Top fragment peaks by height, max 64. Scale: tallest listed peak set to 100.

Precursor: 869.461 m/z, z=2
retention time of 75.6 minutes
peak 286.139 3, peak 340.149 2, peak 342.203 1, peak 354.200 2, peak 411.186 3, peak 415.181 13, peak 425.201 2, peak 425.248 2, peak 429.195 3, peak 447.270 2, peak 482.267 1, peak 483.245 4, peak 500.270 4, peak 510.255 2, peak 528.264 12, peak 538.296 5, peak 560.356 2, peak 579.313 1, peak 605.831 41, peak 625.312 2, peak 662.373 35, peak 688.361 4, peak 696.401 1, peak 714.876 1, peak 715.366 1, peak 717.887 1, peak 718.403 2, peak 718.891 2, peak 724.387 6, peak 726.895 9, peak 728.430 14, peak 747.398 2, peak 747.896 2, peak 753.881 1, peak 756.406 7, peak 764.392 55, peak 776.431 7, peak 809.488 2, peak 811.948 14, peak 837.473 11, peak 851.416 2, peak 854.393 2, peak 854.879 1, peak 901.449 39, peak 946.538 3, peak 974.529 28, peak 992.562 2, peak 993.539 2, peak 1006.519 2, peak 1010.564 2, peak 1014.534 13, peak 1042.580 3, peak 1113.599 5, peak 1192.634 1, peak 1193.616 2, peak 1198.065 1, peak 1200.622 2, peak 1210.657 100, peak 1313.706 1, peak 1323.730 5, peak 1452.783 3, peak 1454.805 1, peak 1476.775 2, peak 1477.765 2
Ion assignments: y4 (538.30); y6 (764.39); y7 (901.45); y8 (1014.53); y9 (1113.60); y10 (1210.66); y10²⁺ (605.83); y11 (1323.73); y11²⁺ (662.37); y12 (1452.78); y12²⁺ (726.90); y13²⁺ (776.43); y14²⁺ (811.95); b3 (286.14); b4 (415.18); b5 (528.26); b6 (625.31); b7 (724.39); b8 (837.47); b9 (974.53); b11 (1200.62); b12 (1313.71); b13 (1476.78); y10-H2O (1192.63); y12-H2O²⁺ (717.89); b5-H2O (510.26); a5 (500.27); a9 (946.54); internal-VEL (342.20); internal-PVLH (447.27)
ID: DAVELPVLHPELYSR [high]
Formula: C79H124N20O24 | Calculated mass: 1736.9097 Da | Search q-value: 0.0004 | Neutral mass: 1736.907 Da

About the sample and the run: Digestion was done with trypsin. The peptide ions were fragmented by CID; the mass spectrometer was LTQ Orbitrap Velos.